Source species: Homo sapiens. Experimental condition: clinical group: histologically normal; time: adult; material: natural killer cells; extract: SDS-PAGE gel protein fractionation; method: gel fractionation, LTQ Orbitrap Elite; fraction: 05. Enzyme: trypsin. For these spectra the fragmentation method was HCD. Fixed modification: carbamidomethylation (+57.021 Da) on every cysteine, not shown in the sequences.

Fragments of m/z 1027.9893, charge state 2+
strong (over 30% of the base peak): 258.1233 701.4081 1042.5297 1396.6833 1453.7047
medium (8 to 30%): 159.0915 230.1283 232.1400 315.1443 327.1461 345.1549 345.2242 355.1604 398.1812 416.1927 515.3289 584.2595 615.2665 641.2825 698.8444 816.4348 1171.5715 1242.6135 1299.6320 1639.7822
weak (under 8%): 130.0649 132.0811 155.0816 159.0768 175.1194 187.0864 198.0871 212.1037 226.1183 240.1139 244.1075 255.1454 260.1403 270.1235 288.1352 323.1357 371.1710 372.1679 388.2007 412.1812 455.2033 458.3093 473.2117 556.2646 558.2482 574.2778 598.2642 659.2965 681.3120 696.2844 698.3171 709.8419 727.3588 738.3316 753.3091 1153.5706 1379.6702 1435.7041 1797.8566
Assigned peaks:
| m/z | ion |
|---|---|
| 175.1194 | y1 +R |
| 232.1400 | y2 +G |
| 345.2242 | y3 +L |
| 458.3093 | y4 +I |
| 515.3289 | y5 +G |
| 701.4081 | y6 +W |
| 816.4348 | y7 +D |
| 1042.5297 | y9 +PE |
| 1171.5715 | y10 +E |
| 1242.6135 | y11 +A |
| 1299.6320 | y12 +G |
| 1396.6833 | y13 +P |
| 698.8444 | y13^2+ |
| 1453.7047 | y14 +G |
| 727.3588 | y14^2+ |
| 1639.7822 | y15 +W |
| 1797.8566 | y17 +GT |
| 258.1233 | b2 +AW |
| 315.1443 | b3 +G |
| 416.1927 | b4 +T |
| 659.2965 | b6 +WG |
| 1153.5706 | y10-H2O |
| 1435.7041 | y14-H2O |
| 240.1139 | b2-H2O |
| 398.1812 | b4-H2O |
| 584.2595 | b5-H2O |
| 641.2825 | b6-H2O |
| 738.3316 | b7-H2O |
| 230.1283 | a2 |
| 155.0816 | int. GP |
| 159.0768 | int. GT |
| 212.1037 | int. GPG |
| 226.1183 | int. PGA |
| 244.1075 | int. WG |
| 260.1403 | int. TW-CO |
| 270.1235 | int. TW-H2O |
| 288.1352 | int. TW |
| 327.1461 | int. WGT-H2O |
| 345.1549 | int. WGT |
| 355.1604 | int. PGAE |
| 698.3171 | int. PEDWGI |
| 159.0915 | imm. W |
Plausible peptides:
  AWGTWGPGAEPEDWGILGR (0.99)
Modifications: none; Protein: Apolipoprotein B receptor (APOBR, Q0VD83); Position in protein: 262-280; Species: Homo sapiens